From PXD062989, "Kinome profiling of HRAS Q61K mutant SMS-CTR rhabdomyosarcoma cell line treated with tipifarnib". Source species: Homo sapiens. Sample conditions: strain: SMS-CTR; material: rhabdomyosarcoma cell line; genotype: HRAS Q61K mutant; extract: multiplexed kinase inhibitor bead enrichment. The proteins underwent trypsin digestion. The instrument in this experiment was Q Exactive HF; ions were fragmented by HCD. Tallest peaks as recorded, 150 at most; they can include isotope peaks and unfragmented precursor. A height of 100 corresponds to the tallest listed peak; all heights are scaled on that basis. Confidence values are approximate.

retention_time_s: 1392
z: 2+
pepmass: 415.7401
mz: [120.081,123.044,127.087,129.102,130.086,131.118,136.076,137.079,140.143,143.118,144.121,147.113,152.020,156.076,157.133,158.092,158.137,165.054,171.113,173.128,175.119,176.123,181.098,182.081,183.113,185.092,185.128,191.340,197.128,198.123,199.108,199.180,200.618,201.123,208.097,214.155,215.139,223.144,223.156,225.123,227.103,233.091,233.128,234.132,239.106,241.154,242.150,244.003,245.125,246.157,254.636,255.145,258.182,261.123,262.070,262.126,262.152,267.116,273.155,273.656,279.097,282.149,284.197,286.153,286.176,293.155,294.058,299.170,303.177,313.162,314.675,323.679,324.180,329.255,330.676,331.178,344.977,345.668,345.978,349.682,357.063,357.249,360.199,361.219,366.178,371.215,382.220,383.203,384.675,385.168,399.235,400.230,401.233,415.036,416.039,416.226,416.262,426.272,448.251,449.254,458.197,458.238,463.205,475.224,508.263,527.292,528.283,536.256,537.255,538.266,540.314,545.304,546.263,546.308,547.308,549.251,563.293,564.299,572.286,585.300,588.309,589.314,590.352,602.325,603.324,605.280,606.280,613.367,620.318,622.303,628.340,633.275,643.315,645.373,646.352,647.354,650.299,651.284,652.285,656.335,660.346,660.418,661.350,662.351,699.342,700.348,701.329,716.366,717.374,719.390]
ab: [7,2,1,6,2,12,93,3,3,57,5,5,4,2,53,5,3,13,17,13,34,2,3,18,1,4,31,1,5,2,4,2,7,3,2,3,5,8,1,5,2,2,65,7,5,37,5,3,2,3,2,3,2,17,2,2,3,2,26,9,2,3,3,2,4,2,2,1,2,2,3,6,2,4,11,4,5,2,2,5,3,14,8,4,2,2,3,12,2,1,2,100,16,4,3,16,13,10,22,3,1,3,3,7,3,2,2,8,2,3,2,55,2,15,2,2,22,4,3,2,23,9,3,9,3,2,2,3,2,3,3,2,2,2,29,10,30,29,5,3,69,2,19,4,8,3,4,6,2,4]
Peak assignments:
m/z 175.12: y1 +R
m/z 262.15: y2 +S
m/z 361.22: y3 +V
m/z 448.25: y4 +S
m/z 545.30: y5 +P
m/z 273.16: y5^2
m/z 646.35: y6 +T
m/z 323.68: y6^2
m/z 185.13: b2 +AI
m/z 286.18: b3 +T
m/z 158.09: y1-17
m/z 245.13: y2-17
m/z 527.29: y5-18
m/z 528.28: y5-17
m/z 628.34: y6-18
m/z 314.68: y6-18^2
m/z 371.22: y7-18^2
m/z 157.13: a2
m/z 258.18: a3
m/z 158.14: a2+i
m/z 176.12: y1+i
m/z 273.66: y5^2+i
m/z 324.18: y6^2+i
m/z 449.25: y4+i
m/z 546.31: y5+i
m/z 547.31: y5+2i
m/z 647.35: y6+i
Leading candidate: AITPSVSR, 99%
Modified residues: none
Calculated mass: 829.4658 Da
Error: -0.1 ppm
Matched intensity: 24%
Cleavages seen: 6 of 7
From protein: Keratin, type II cytoskeletal 5 (KRT5, P13647)
Residues: 22-29
Precursor neutral mass: 829.466 Da
Peptide ends: one end was not made by the enzyme
Stretches of unproven order: A1-I2